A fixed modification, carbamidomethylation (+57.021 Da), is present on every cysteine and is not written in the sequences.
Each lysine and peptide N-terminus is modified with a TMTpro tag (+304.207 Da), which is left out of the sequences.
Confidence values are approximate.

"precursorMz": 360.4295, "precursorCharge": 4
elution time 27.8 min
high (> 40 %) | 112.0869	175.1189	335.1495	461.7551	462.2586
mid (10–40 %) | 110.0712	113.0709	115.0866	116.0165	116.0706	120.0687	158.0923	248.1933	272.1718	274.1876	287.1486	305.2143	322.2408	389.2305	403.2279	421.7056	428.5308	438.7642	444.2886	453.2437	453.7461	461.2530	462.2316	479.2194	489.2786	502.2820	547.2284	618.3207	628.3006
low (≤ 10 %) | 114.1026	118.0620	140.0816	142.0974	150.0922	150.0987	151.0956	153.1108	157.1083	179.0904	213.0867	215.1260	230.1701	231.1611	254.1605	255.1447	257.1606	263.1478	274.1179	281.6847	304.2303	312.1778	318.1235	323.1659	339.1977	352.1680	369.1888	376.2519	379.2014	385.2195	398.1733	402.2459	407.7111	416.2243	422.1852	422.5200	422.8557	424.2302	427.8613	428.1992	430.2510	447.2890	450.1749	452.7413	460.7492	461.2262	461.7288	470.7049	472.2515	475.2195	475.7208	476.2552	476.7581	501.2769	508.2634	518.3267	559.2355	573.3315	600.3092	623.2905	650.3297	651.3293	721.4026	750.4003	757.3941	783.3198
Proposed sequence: CDRRPDCR
Estimated confidence: near certain, 99%
Modified residues: only the fixed ones
Theoretical neutral mass: 1437.6890 Da
Taxon: Homo sapiens
Residues the ladder does not order: C1-D2
Fragment matches: 112.0869 R-NH3 immonium | 157.1083 y1-H2O | 158.0923 y1-NH3 | 175.1189 y1 | 274.1179 y4++ | 287.1486 y6+++ | 305.2143 intact tag | 318.1235 y2-NH3 | 335.1495 y2 | 352.1680 y5++ | 369.1888 internal-RPD | 421.7056 y6-NH3++ | 450.1749 y3 | 479.2194 y7-NH3++ | 547.2284 y4

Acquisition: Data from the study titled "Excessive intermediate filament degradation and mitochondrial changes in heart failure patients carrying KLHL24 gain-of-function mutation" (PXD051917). Sample organism: Homo sapiens. Enzymatic digestion was performed using trypsin. Instrument: Orbitrap Exploris 480; fragmentation: HCD.